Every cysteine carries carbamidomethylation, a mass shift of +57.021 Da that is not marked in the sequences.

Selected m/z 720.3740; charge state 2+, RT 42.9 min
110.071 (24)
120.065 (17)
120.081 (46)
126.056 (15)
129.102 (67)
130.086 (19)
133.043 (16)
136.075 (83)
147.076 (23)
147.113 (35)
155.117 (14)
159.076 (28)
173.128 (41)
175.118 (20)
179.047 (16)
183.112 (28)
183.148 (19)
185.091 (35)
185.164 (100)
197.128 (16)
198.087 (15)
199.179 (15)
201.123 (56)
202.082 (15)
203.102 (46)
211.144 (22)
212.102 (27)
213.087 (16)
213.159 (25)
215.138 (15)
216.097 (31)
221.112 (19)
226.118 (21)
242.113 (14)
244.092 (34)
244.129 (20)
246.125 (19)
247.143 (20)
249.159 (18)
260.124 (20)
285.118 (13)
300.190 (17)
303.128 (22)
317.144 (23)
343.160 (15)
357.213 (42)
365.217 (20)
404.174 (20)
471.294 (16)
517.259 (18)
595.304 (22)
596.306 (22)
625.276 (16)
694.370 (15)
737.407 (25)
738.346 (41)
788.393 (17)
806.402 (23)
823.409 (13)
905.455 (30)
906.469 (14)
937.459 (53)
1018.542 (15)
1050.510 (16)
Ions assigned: 120.07 = y1, 136.08 = imm. Y, 198.09 = int GGT-H2O, 202.08 = int SGG, 203.10 = y2-H2O, 216.10 = int GGT, 221.11 = y2, 226.12 = b2-H2O, 244.13 = b2, 260.12 = y3-H2O, 300.19 = int VLS, 303.13 = int SGGT, 317.14 = y4-H2O, 357.21 = b3, 404.17 = y5-H2O, 517.26 = y6-H2O, 788.39 = b7-H2O, 806.40 = b7, 1018.54 = b9
Peptide matches:
1. KDLYANTVLSGGTT (prob. 99%)
PTMs: none
Calculated mass: 1438.7304 Da
Precursor mass error: +2.1 ppm
Backbone bonds with an ion: 6 of 13
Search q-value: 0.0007
Measured neutral mass: 1438.733 Da
Termini: one end was not made by the enzyme
Order not shown by the fragments: K1-D2, Y4-T7, V8-L9, S10-G12

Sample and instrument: Sample organism: Homo sapiens. Sample details: material: saliva. The peptides result from digestion with trypsin. The fragmentation method was HCD, and the measurements were made on Q Exactive.